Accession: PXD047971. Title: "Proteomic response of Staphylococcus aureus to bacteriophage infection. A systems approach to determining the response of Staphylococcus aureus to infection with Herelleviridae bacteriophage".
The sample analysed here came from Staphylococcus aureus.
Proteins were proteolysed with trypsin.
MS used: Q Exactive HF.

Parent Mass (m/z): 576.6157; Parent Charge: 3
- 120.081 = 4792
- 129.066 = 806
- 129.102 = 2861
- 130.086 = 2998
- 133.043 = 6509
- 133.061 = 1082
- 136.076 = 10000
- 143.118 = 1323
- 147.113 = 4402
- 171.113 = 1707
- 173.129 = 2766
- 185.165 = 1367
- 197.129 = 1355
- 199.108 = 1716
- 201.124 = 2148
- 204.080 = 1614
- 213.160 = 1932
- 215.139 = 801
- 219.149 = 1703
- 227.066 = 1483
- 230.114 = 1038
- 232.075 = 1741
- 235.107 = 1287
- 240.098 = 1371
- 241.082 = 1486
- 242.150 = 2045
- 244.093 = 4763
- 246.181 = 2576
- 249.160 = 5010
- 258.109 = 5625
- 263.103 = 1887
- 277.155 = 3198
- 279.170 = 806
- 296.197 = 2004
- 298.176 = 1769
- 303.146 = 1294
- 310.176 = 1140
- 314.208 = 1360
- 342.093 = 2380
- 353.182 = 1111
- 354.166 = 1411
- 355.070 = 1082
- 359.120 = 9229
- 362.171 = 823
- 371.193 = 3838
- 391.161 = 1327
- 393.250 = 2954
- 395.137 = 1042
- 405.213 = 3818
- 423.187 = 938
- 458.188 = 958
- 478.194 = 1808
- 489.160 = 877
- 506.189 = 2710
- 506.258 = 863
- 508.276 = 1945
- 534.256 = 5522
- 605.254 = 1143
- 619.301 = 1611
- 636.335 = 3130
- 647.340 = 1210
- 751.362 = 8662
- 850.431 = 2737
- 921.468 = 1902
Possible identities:
#1 YLQEIC(cam)AVDQDFVK (almost certain)
Elemental formula: C77H118N18O25S
Precursor error: +1.0 ppm
Neutral mass: 1726.825 Da
Residues whose order the peaks leave open: Y1-L2
Ions assigned: y1+ (147.113), y2+ (246.181), y3+ (393.250), y3++ (197.129), y4+ (508.276), y5+ (636.335), y6+ (751.362), y7+ (850.431), y8+ (921.468), b2+ (277.155), b3+ (405.213), b4+ (534.256), b5+ (647.340), y1-H2O+ (129.102), y1-NH3+ (130.086), a2+ (249.160), a4+ (506.258), int. AV-CO (143.118), int. AV (171.113), int. C(cam)A-CO (204.080), int. QE-CO (230.114), int. C(cam)A (232.075), int. DF-CO (235.107), int. QE-H2O (240.098), int. LQ (242.150), int. DQ (244.093), int. QE (258.109), int. DF (263.103), int. LQE-H2O (353.182), int. DQD (359.120), int. DFV (362.171), int. LQE (371.193), int. QDF (391.161), int. VDQD (458.188), int. DQDF (506.189), immonium F (120.081), immonium C(cam) (133.043), immonium Y (136.076)